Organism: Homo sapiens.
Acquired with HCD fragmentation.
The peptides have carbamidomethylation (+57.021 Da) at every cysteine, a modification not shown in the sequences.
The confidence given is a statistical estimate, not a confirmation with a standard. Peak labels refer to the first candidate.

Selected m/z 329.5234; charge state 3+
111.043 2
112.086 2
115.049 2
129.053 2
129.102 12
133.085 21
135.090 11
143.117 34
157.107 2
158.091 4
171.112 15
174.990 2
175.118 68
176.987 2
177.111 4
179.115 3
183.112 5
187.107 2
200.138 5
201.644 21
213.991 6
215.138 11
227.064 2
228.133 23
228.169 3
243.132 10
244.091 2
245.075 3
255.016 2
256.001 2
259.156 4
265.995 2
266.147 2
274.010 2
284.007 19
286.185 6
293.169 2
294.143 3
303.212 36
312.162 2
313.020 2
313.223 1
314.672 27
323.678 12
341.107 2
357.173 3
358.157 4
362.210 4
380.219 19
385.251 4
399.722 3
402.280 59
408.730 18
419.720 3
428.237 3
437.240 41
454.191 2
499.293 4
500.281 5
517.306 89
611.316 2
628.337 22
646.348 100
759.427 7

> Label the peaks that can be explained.
175.118 (y1), 303.212 (y2), 402.280 (y3), 201.644 (y3^2), 517.306 (y4), 259.156 (y4^2), 646.348 (y5), 323.678 (y5^2), 759.427 (y6), 380.219 (y6^2), 408.730 (y7^2), 437.240 (y8^2), 171.112 (b2), 228.133 (b3), 157.107 (y1-18), 158.091 (y1-17), 286.185 (y2-17), 385.251 (y3-17), 499.293 (y4-18), 500.281 (y4-17), 628.337 (y5-18), 314.672 (y5-18^2), 399.722 (y7-18^2), 428.237 (y8-18^2), 143.117 (a2), 200.138 (a3), 115.049 (int(GG)), 215.138 (int(LE-28)), 227.064 (int(ED-18)), 228.169 (int(VK)), 243.132 (int(LE)), 245.075 (int(ED)), 357.173 (int(GGLE)), 358.157 (int(LED)), 112.086 (R-17 immonium)

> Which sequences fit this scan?
IGGLEDVKR [99%]

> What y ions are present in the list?
y1, y2, y3, y4, y5, y6, y7 and y8.